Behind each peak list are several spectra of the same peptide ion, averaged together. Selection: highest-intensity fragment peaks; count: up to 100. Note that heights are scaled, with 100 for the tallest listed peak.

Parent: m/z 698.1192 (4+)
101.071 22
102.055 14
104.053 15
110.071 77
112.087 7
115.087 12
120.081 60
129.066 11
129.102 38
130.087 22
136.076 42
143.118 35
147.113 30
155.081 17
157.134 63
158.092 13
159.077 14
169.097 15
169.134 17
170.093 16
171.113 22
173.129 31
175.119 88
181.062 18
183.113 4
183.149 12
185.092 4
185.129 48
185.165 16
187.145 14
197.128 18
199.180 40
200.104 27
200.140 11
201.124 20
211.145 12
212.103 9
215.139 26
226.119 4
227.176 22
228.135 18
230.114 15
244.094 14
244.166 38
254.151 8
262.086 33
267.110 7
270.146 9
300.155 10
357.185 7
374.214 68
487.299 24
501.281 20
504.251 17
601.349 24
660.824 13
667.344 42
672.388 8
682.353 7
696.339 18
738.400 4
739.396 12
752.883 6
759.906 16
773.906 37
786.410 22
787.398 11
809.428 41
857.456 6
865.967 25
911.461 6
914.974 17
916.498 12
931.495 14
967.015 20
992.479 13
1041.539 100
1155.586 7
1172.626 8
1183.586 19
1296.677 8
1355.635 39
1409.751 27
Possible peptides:
1. ILLQRPDIMEAEHALMAANANIGAAR (prob. 99%)
Modifications: none | Theoretical neutral mass: 2788.4476 Da | Cleavages seen: 13 of 25 | Order not shown by the fragments: L3-E12, G23-A25
Fragment ions: y1 (175.119) | Imm-H (110.071) | y4 (374.214) | b14++ (809.428) | a2 (199.180) | b13++ (773.906) | b12 (1409.751) | int GAA (200.104) | b15++ (865.967) | y5 (487.299) | y6 (601.349) | b2 (227.176) | y8 (786.410) | Imm-Q (101.071) | b17++ (967.015) | Imm-M (104.053) | Imm-E (102.055) | b16++ (931.495) | y1-NH3 (158.092) | y7 (672.388) | y12 (1172.626) | y14-NH3++ (682.353) | y4-NH3 (357.185) | Imm-R-NH3 (112.087) | y12-NH3 (1155.586) | y9 (857.456) | y10-NH3 (911.461)

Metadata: Sample organism: Escherichia coli. Note that fragmentation was by HCD.